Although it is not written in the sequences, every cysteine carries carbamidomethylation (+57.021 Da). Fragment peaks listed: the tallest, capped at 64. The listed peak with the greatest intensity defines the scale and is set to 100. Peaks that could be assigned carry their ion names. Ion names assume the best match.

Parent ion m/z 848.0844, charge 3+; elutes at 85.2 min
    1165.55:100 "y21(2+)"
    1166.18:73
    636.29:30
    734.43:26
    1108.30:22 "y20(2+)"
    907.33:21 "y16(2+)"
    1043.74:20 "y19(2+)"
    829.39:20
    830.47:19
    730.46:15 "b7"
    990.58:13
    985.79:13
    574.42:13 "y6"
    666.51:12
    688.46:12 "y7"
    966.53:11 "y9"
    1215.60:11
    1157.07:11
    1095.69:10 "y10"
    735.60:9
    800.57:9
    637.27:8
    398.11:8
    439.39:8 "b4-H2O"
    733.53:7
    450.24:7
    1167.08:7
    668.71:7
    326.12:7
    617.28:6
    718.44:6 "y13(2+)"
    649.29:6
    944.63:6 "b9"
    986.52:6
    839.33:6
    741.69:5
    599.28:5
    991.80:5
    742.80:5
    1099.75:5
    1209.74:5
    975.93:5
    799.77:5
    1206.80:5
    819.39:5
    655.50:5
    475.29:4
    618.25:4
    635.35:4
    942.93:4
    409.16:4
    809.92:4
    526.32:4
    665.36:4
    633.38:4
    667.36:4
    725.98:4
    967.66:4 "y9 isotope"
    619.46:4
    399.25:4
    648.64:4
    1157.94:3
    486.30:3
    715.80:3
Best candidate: IVDEDSADVYVKLEFMNPGSSVK
Confidence: very strong, 99%
Theoretical neutral mass: 2541.2309 Da
Mass error: +0.2 ppm
Matched intensity: 36%
Bond coverage: 10 of 22
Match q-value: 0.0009
From protein: Cysteine synthase (HNR31_003544, A0A7W0BZF2)
Protein's organism: Thermaerobacillus caldiproteolyticus
Neutral mass: 2541.231 Da

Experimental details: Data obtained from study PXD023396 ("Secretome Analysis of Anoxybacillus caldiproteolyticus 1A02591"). Sample organism: Thermaerobacillus caldiproteolyticus. Sample conditions: strain: 1A02591; material: culture supernatant (secretome); medium: casein medium (0.3% casein, 0.2% yeast extract, artificial seawater, pH 7.5); time: 12 h growth at 55°C; extract: TCA/acetone precipitated proteins, trypsin digest; genome: JAEILW000000000. Digested with trypsin. Measured on LTQ Orbitrap Elite (CID). Fragments were measured at unit resolution, so match them within 0.5 m/z.